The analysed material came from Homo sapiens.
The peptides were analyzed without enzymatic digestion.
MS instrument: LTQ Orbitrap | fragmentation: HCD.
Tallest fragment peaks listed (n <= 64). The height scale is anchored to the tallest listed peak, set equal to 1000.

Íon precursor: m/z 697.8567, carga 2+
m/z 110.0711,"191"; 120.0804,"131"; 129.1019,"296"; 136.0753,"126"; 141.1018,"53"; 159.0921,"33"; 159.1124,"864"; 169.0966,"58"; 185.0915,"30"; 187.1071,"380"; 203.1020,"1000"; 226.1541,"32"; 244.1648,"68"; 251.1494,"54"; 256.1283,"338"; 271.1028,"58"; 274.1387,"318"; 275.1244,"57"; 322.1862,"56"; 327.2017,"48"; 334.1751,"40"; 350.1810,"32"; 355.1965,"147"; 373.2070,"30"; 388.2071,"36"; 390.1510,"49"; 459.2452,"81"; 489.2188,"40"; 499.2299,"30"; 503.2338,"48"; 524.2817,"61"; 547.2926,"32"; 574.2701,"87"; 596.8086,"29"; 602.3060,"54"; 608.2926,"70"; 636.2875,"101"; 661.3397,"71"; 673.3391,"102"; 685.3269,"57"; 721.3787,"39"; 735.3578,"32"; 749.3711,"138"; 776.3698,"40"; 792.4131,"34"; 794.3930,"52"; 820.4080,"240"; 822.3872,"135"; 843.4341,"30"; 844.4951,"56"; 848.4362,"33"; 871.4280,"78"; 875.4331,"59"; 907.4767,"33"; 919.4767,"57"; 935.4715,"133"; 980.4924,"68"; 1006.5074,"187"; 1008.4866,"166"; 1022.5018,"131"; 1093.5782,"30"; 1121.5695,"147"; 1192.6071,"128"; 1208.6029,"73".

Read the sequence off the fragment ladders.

A neutral mass of 1393.699 Da follows from the precursor at m/z 697.8567 with charge 2+.

y series, read from the C-terminus, beginning at water plus a proton (19.018):
y2 203.1020: +184.0842 = a gap that could be P + S
y? 524.2817: +321.1797 = a gap of unknown composition
y? 661.3397: +137.0580 = H
y? 776.3698: +115.0301 = D
y? 875.4331: +99.0633 = V
y? 1022.5018: +147.0687 = F
y? 1208.6029: +186.1011 = a gap that could be S + V
Last y -> MH+ (whole peptide): 186.10 = a gap that could be S + V

From the N-terminus, the b series, with one proton (1.007) as its origin:
b2 187.1071: +186.0998 = a gap that could be S + V
b3 274.1387: +87.0316 = S
b4 373.2070: +99.0683 = V
b? 871.4280: +498.2210 = a gap of unknown composition
b? 1008.4866: +137.0586 = H
b? 1121.5695: +113.0829 = L/I
b? 1192.6071: +71.0376 = A
The gap from the last b ion to the whole peptide (MH+, less water) is 184.09, which corresponds to a gap that could be P + S

From these steps alone: (186.0998 Da)SVFVDHHLA(184.0842 Da). Leu and Ile weigh the same, so both are written L.

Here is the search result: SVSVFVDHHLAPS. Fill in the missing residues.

186.0998 Da is SV, whose residues add up to 186.100.
184.0842 Da is PS, whose residues add up to 184.085.
Its calculated mass is 1393.699 Da, and the precursor gives 1393.699.

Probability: 99%
Identified fragments: 110.0711 -> immonium H; 120.0804 -> immonium F; 159.1124 -> a2; 169.0966 -> b2-H2O; 185.0915 -> y2-H2O; 187.1071 -> b2; 203.1020 -> y2; 251.1494 -> int(HL); 256.1283 -> b3-H2O; 274.1387 -> b3; 275.1244 -> int(HH); 322.1862 -> int(HLA); 334.1751 -> int(SVF); 355.1965 -> b4-H2O; 373.2070 -> b4; 388.2071 -> int(HHL); 390.1510 -> int(DHH); 459.2452 -> int(HHLA); 489.2188 -> int(VDHH); 499.2299 -> int(FVDH); 503.2338 -> int(DHHL); 524.2817 -> y5; 596.8086 -> b11++; 661.3397 -> y6; 776.3698 -> y7; 843.4341 -> a8; 871.4280 -> b8; 875.4331 -> y8; 980.4924 -> a9; 1008.4866 -> b9; 1022.5018 -> y9; 1093.5782 -> a10; 1121.5695 -> b10; 1192.6071 -> b11; 1208.6029 -> y11